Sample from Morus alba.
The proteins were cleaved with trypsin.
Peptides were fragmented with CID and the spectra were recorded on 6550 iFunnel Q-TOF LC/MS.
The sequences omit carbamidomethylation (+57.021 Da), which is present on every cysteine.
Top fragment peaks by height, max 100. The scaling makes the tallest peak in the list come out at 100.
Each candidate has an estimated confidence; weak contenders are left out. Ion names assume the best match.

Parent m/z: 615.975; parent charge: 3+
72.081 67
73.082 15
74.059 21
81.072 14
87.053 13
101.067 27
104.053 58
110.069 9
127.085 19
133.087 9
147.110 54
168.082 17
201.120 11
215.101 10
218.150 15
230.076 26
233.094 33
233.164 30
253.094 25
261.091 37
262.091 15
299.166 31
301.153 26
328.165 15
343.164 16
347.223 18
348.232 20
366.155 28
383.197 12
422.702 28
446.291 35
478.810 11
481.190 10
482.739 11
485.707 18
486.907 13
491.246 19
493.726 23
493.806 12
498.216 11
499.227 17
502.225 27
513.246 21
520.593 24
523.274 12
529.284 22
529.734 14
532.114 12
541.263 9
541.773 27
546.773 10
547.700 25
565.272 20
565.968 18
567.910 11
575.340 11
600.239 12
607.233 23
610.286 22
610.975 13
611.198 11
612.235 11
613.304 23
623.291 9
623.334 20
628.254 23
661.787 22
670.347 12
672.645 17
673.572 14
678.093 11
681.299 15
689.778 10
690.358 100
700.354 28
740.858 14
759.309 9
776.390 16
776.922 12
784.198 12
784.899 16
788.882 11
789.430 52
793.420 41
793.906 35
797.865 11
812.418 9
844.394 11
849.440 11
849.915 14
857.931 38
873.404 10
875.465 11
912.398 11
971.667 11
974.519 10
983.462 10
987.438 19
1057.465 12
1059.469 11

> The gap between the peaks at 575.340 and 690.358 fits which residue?
Delta = 115.018; match: aspartate (D) (residue mass 115.027).

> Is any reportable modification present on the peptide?
No.

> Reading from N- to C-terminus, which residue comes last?
Lysine, K.

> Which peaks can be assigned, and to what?
y6+ = 690.358; imm(V) = 72.081; imm(M) = 104.053; y1+ = 147.110; y7+ = 789.430; y14++ = 793.420; y15++ = 857.931; b2+ = 261.091; y4+ = 446.291; a2+ = 233.094; b8++ = 493.726; parent-NH3+++ = 610.286; y1++ = 74.059; internal-DHFL = 513.246; y3+ = 347.223; internal-VDHF = 499.227; y14-NH3++ = 784.899; b9+ = 1057.465; y5+ = 575.340; b5+ = 612.235; y9+ = 974.519; b6+ = 759.309; imm(H) = 110.069

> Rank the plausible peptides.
{"MEVDHFLNAVDEVTVK": "firm, 99%"}

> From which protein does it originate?
Complex III subunit II (a-MPP, Q948V5), residues 453 to 468.